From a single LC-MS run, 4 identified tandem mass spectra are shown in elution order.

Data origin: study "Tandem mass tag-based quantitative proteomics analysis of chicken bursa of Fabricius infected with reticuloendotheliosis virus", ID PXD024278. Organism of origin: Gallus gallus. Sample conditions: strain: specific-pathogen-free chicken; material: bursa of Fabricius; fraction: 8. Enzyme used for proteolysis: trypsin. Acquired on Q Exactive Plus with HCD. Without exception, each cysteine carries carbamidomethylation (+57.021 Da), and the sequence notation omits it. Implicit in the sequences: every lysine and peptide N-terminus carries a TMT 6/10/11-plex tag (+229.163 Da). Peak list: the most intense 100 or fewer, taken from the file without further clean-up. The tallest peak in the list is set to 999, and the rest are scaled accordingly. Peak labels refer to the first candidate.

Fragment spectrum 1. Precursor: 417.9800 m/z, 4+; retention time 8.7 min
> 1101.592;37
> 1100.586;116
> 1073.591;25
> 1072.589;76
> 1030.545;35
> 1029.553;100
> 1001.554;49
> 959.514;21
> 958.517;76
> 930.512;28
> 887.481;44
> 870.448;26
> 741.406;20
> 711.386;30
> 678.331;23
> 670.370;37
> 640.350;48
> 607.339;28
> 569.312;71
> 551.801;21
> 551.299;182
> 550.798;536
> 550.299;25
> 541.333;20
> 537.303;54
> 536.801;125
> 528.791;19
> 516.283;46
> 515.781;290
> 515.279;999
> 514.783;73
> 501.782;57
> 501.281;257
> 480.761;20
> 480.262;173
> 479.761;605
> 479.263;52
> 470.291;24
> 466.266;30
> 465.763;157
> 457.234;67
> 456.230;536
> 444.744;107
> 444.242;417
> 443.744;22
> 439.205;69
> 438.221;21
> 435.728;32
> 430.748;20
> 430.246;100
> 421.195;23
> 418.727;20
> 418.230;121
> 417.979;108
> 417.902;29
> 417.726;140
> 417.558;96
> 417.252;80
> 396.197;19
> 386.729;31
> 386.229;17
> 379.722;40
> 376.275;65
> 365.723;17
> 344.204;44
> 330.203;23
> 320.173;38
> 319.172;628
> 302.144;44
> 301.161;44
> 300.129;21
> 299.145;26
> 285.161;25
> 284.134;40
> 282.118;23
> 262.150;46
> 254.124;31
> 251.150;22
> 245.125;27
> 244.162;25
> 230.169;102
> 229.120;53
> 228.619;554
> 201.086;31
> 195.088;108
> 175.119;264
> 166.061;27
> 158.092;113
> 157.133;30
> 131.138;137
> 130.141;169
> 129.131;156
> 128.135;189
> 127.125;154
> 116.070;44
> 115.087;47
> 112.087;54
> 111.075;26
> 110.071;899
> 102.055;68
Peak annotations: 175.119 is y1 +R; 262.150 is y2 +S; 319.172 is y3 +G; 456.230 is y4 +H; 228.619 is y4^2+; 569.312 is y5 +I; 285.161 is y5^2+; 640.350 is y6 +A; 711.386 is y7 +A; 244.162 is b2^2+ +TR; 344.204 is b4^2+ +AE; 379.722 is b5^2+ +A; 887.481 is b6 +E; 444.242 is b6^2+; 958.517 is b7 +A; 479.761 is b7^2+; 1029.553 is b8 +A; 515.279 is b8^2+; 1100.586 is b9 +A; 550.798 is b9^2+; 607.339 is b10^2+ +I; 158.092 is y1-NH3; 245.125 is y2-NH3; 301.161 is y3-H2O; 302.144 is y3-NH3; 438.221 is y4-H2O; 439.205 is y4-NH3; 470.291 is b2-NH3; 541.333 is b3-NH3; 670.370 is b4-NH3; 741.406 is b5-NH3; 870.448 is b6-NH3; 435.728 is b6-NH3^2+; 1001.554 is a8; 1072.589 is a9; 417.979 is prec^4+; 195.088 is internal-HG; 201.086 is internal-AE; 251.150 is internal-IH; 282.118 is internal-HGS; 102.055 is imm E; 110.071 is imm H; 112.087 is imm R-NH3; 230.169 is tag ion; 127.125 is tag reporter; 128.135 is tag reporter; 129.131 is tag reporter; 130.141 is tag reporter; 131.138 is tag reporter; 111.075 is imm H 13C; 229.120 is y4^2+ 13C; 320.173 is y3 13C; 418.230 is prec^4+ 13C; 444.744 is b6^2+ 13C; 457.234 is y4 13C; 480.262 is b7^2+ 13C; 480.761 is b7^2+ 13C2; 515.781 is b8^2+ 13C; 516.283 is b8^2+ 13C2; 551.299 is b9^2+ 13C; 551.801 is b9^2+ 13C2; 959.514 is b7 13C; 1073.591 is a9 13C; 1101.592 is b9 13C
Rank 1: TRAEAEAAAIHGSR
Est. probability: 0.99
Mods: only the fixed ones | Formula: C66[13C]4H118N23[15N]O23 | Bond coverage: 11 of 13 | Protein's organism: Gallus gallus

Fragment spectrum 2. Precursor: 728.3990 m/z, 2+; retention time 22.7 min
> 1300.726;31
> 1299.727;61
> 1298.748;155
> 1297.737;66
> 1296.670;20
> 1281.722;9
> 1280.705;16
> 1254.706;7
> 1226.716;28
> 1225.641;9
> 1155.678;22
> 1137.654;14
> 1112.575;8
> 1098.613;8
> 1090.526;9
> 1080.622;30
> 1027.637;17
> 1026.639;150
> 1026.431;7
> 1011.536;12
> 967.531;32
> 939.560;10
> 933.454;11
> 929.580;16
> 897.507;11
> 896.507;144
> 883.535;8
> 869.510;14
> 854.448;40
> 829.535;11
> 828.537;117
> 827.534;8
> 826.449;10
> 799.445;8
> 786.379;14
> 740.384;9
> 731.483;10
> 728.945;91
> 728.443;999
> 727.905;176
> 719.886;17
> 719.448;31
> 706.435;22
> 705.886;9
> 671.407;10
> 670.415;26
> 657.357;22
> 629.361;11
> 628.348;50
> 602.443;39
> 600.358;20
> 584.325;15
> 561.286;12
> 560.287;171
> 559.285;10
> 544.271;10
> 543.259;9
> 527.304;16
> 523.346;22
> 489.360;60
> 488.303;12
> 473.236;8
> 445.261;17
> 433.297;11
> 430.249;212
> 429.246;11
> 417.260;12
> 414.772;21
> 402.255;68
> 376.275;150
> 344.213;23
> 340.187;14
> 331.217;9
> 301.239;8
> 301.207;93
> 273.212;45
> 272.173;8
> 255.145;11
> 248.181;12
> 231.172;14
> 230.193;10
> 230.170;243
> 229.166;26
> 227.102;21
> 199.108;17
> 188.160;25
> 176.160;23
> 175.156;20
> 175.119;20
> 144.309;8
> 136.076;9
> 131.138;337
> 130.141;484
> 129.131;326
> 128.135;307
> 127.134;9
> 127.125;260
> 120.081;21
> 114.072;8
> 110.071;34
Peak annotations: 376.275 is y1 +K; 523.346 is y2 +F; 670.415 is y3 +F; 896.507 is y5 +PE; 1011.536 is y6 +D; 1112.575 is y7 +T; 344.213 is b1 +N; 445.261 is b2 +T; 560.287 is b3 +D; 786.379 is b5 +PE; 933.454 is b6 +F; 543.259 is b3-NH3; 417.260 is a2; 719.886 is prec-NH3^2+; 120.081 is imm F; 230.170 is tag ion; 127.125 is tag reporter; 127.134 is tag reporter; 128.135 is tag reporter; 129.131 is tag reporter; 130.141 is tag reporter; 131.138 is tag reporter; 231.172 is tag ion 13C; 561.286 is b3 13C; 897.507 is y5 13C
Rank 1: NTDPEFFK
Est. probability: 0.99
Mods: only the fixed ones | Formula: C62[13C]8H104N12[15N]2O19 | Bond coverage: 6 of 7 | Protein's organism: Gallus gallus

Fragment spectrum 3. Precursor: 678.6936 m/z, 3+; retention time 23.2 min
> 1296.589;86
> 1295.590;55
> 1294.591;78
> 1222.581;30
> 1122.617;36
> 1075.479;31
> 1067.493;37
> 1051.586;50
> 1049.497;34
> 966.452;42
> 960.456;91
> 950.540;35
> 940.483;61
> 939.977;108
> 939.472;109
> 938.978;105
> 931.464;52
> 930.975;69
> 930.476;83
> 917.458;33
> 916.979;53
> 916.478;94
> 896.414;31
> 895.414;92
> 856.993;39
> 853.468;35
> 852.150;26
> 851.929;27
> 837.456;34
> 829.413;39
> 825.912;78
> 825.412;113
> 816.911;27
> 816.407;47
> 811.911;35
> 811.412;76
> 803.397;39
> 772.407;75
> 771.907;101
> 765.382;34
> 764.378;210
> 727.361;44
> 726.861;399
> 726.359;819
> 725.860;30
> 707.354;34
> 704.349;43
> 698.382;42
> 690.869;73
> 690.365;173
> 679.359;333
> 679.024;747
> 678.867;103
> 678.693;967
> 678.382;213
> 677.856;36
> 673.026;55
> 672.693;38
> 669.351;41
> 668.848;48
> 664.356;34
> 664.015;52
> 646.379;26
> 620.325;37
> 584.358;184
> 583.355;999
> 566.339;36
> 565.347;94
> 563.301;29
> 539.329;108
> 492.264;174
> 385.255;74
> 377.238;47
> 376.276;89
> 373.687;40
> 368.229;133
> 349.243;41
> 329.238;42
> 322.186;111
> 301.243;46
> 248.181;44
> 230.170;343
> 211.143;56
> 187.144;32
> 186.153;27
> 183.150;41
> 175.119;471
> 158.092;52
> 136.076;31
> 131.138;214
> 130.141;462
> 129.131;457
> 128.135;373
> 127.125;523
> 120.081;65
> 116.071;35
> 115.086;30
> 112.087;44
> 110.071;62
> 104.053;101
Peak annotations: 175.119 is y1 +R; 385.255 is y3 +PL; 583.355 is y5 +PT; 698.382 is y6 +D; 771.907 is y15^2+; 829.413 is y16^2+ +D; 377.238 is b1 +F; 492.264 is b2 +D; 563.301 is b3 +A; 620.325 is b4 +G; 707.354 is b5 +S; 764.378 is b6 +G; 895.414 is b7 +M; 966.452 is b8 +A; 1067.493 is b9 +T; 668.848 is b11^2+ +IR; 726.359 is b12^2+ +D; 825.412 is b14^2+ +PT; 930.476 is b16^2+ +PL; 158.092 is y1-NH3; 368.229 is y3-NH3; 565.347 is y5-H2O; 837.456 is y7-NH3; 950.540 is y8-NH3; 1051.586 is y9-NH3; 1122.617 is y10-NH3; 1049.497 is b9-H2O; 816.407 is b14-H2O^2+; 349.243 is a1; 679.359 is a5; 672.693 is prec-H2O^3+; 678.693 is prec^3+; 183.150 is internal-PL-CO; 211.143 is internal-PL; 104.053 is imm M; 112.087 is imm R-NH3; 120.081 is imm F; 230.170 is tag ion; 127.125 is tag reporter; 128.135 is tag reporter; 129.131 is tag reporter; 130.141 is tag reporter; 131.138 is tag reporter; 584.358 is y5 13C; 669.351 is b11^2+ 13C; 673.026 is prec-H2O^3+ 13C; 679.024 is prec^3+ 13C; 726.861 is b12^2+ 13C; 727.361 is b12^2+ 13C2; 765.382 is b6 13C; 772.407 is y15^2+ 13C; 816.911 is b14-H2O^2+ 13C; 825.912 is b14^2+ 13C; 896.414 is b7 13C; 930.975 is b16^2+ 13C
Rank 1: FDAGSGMATIRDPTPLR
Est. probability: 0.99
Mods: only the fixed ones | Formula: C85[13C]4H145N24[15N]O27S | Bond coverage: 13 of 16

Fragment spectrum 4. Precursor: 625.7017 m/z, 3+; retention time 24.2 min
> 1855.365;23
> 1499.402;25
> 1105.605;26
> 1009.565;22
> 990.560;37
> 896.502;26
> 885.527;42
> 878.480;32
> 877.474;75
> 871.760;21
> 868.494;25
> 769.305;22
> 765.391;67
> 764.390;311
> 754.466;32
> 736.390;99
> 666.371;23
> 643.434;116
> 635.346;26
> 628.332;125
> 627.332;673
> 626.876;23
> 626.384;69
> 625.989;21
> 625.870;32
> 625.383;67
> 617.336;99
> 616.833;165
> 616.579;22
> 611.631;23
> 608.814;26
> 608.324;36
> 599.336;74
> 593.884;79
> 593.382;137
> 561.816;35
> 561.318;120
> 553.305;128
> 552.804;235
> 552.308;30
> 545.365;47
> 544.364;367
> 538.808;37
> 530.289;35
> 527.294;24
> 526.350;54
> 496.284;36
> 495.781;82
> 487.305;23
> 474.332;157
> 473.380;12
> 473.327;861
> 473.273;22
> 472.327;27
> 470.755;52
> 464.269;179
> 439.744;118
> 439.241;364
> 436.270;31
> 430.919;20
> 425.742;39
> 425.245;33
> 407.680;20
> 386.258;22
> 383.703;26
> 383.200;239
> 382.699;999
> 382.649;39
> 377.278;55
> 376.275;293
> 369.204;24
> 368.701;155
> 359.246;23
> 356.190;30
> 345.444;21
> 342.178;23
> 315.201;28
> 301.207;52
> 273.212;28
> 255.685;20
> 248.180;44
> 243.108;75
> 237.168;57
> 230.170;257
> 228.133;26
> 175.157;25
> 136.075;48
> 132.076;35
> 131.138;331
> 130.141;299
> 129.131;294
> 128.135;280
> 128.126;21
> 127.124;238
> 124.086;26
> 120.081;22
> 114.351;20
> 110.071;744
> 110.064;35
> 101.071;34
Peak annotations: 376.275 is y1 +K; 473.327 is y2 +P; 237.168 is y2^2+; 544.364 is y3 +A; 643.434 is y4 +V; 885.527 is y6 +NQ; 301.207 is b1 +A; 464.269 is b2 +Y; 627.332 is b3 +Y; 764.390 is b4 +H; 382.699 is b4^2+; 877.474 is b5 +L; 439.241 is b5^2+; 990.560 is b6 +L; 495.781 is b6^2+; 552.804 is b7^2+ +N; 616.833 is b8^2+ +Q; 666.371 is b9^2+ +V; 359.246 is y1-NH3; 526.350 is y3-H2O; 754.466 is y5-NH3; 608.324 is b8-NH3^2+; 273.212 is a1; 436.270 is a2; 599.336 is a3; 228.133 is internal-LN; 243.108 is internal-NQ; 342.178 is internal-NQV; 356.190 is internal-LNQ; 527.294 is internal-YHLL; 101.071 is imm Q; 110.071 is imm H; 136.075 is imm Y; 230.170 is tag ion; 127.124 is tag reporter; 128.126 is tag reporter; 128.135 is tag reporter; 129.131 is tag reporter; 130.141 is tag reporter; 131.138 is tag reporter; 377.278 is y1 13C; 383.200 is b4^2+ 13C; 383.703 is b4^2+ 13C2; 439.744 is b5^2+ 13C; 474.332 is y2 13C; 496.284 is b6^2+ 13C; 545.365 is y3 13C; 553.305 is b7^2+ 13C; 617.336 is b8^2+ 13C; 628.332 is b3 13C; 765.391 is b4 13C; 878.480 is b5 13C
Rank 1: AYYHLLNQVAPK
Est. probability: 0.99
Mods: only the fixed ones | Formula: C83[13C]8H141N19[15N]2O21 | Bond coverage: 11 of 11 | Protein's organism: Gallus gallus